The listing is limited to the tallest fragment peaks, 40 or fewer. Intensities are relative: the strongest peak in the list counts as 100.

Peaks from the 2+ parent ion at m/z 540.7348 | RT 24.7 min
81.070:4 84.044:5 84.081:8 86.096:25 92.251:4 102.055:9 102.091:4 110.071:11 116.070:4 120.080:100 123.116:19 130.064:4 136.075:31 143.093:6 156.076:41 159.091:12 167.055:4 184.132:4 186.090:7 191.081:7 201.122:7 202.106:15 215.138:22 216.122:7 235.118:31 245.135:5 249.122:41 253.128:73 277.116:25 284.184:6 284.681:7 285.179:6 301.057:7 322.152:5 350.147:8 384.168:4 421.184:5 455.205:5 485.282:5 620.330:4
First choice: FEYWAMPH, high
Modifications: none; Molecular formula: C53H65N11O12S; Calculated monoisotopic mass: 1079.4535 Da; Precursor mass error: +1.4 ppm; Share of listed intensity explained: 68%; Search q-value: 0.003; Measured neutral mass: 1079.455 Da; Order taken from the database: F1-E2, Y3-W4
Fragment matches: [(84.044, "immonium E-H2O"), (102.055, "immonium E"), (110.071, "immonium H"), (120.080, "immonium F"), (136.075, "immonium Y"), (156.076, "y1"), (159.091, "immonium W"), (235.118, "y2-H2O"), (249.122, "a2"), (253.128, "y2"), (277.116, "b2"), (322.152, "internal-YW-CO"), (350.147, "internal-YW"), (384.168, "y3"), (421.184, "internal-YWA"), (455.205, "y4")]

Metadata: Digestion enzyme: trypsin. The technique used to fragment the peptides was HCD.